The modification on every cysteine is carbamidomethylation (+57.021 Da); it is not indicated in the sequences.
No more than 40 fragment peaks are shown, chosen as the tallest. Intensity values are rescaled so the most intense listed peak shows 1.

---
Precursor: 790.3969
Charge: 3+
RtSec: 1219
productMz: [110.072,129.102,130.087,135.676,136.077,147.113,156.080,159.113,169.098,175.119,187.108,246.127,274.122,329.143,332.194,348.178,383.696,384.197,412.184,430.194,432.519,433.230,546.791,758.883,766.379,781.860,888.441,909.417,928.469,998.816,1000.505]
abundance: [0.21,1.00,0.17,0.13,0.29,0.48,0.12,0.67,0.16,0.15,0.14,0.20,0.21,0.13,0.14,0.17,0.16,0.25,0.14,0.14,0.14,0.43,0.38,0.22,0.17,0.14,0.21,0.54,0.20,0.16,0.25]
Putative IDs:
1) SVDKQHAVINYDASTDEHLVK [0.90]
Chemical formula: C102H161N29O36 | Explained intensity: 59% | Bonds covered: 7 of 20 | From protein: Centrosomal protein of 170 kDa (CEP170, Q5SW79) | Taxon: Homo sapiens | Precursor neutral mass: 2368.169 Da | Order not fixed by the main ion series: S1-V2, D3-H6, I9-N10, Y11-A13, S14-V20
Fragment matches:
110.072  immonium H
129.102  y(1)-H2O
130.087  y(1)-NH3
136.077  immonium Y
147.113  y(1)
159.113  a(2)
169.098  b(2)-H2O
187.108  b(2)
348.178  b(6)²⁺
383.696  b(7)²⁺
433.230  b(8)²⁺
546.791  b(10)²⁺
766.379  b(7)
928.469  y(8)

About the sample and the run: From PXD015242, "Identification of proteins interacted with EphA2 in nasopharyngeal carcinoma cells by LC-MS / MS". Species sampled: Homo sapiens. Experimental condition: strain: 5-8F nasopharyngeal carcinoma cell line; material: cell lysate; health: nasopharyngeal carcinoma; extract: anti-EphA2 co-immunoprecipitate, SDS-PAGE in-gel tryptic digest. The digesting enzyme was trypsin. Acquisition details: instrument Q Exactive, fragmentation HCD.